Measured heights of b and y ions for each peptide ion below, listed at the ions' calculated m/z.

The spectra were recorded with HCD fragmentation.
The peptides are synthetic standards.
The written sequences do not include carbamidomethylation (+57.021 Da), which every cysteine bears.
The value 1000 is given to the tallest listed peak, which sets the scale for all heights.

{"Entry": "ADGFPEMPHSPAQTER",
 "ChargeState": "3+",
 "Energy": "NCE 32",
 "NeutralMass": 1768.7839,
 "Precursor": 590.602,
 "ms2": [[175.119, 70, "y1"], [187.071, 200, "b2"], [244.093, 300, "b3"], [351.182, 40, "y6^2+"], [391.161, 40, "b4"], [394.698, 10, "y7^2+"], [405.209, 30, "y3"], [463.228, 200, "y8^2+"], [511.754, 350, "y9^2+"], [533.268, 20, "y4"], [577.275, 160, "y10^2+"], [604.305, 30, "y5"], [641.796, 50, "y11^2+"], [690.322, 1000, "y12^2+"], [701.358, 340, "y6"], [763.856, 40, "y13^2+"], [788.390, 260, "y7"], [792.367, 100, "y14^2+"], [849.881, 30, "y15^2+"], [925.449, 100, "y8"], [1022.501, 490, "y9"], [1153.542, 50, "y10"], [1282.584, 20, "y11"]]}

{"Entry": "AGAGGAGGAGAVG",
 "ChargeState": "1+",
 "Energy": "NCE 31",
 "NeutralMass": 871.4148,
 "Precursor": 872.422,
 "ms2": [[175.108, 60, "y2"], [200.103, 70, "b3"], [257.124, 430, "b4"], [314.146, 1000, "b5"], [385.183, 600, "b6"], [431.225, 70, "y6"], [442.204, 490, "b7"], [488.246, 190, "y7"], [499.226, 480, "b8"], [570.263, 660, "b9"], [627.284, 370, "b10"], [673.326, 80, "y10"], [698.322, 720, "b11"], [797.390, 400, "b12"]]}

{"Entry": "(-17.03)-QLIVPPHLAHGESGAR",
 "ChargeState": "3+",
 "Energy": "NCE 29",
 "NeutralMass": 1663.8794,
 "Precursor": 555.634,
 "ms2": [[338.207, 170, "b3"], [357.170, 10, "y7^2+"], [390.210, 10, "y4"], [437.276, 30, "b4"], [517.760, 120, "y10^2+"], [566.286, 160, "y11^2+"], [576.274, 20, "y6"], [614.813, 1000, "y12^2+"], [664.347, 60, "y13^2+"], [713.333, 30, "y7"], [784.370, 30, "y8"], [897.454, 20, "y9"], [1034.513, 10, "y10"]]}

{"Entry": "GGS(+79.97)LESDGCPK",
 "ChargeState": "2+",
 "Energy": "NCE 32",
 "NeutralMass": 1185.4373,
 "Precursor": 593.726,
 "ms2": [[115.050, 10, "b2"], [147.113, 30, "y1"], [244.166, 420, "y2"], [282.049, 90, "b3"], [404.196, 50, "y3"], [461.218, 270, "y4"], [576.245, 180, "y5"], [663.277, 1000, "y6"], [792.319, 930, "y7"], [905.403, 110, "y8"]]}

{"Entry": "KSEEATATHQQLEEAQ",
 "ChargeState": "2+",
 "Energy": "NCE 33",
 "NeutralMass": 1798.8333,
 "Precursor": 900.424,
 "ms2": [[147.076, 780, "y1"], [216.134, 130, "b2"], [218.114, 530, "y2"], [345.177, 110, "b3"], [347.156, 100, "y3"], [474.219, 120, "b4"], [476.199, 70, "y4"], [478.228, 80, "b9^2+"], [542.257, 440, "y9^2+"], [545.257, 170, "b5"], [589.283, 80, "y5"], [606.286, 1000, "b11^2+"], [628.299, 130, "y11^2+"], [646.304, 130, "b6"], [662.828, 500, "b12^2+"], [717.341, 180, "y6"], [727.350, 660, "b13^2+"], [728.339, 10, "y13^2+"], [791.871, 690, "b14^2+"], [818.389, 250, "b8"], [827.389, 450, "b15^2+"], [836.376, 80, "y15^2+"], [845.400, 40, "y7"], [955.448, 270, "b9"], [982.459, 120, "y8"], [1083.506, 300, "y9"], [1154.544, 50, "y10"], [1211.565, 130, "b11"], [1255.591, 60, "y11"], [1324.649, 90, "b12"], [1326.628, 30, "y12"], [1453.692, 30, "b13"]]}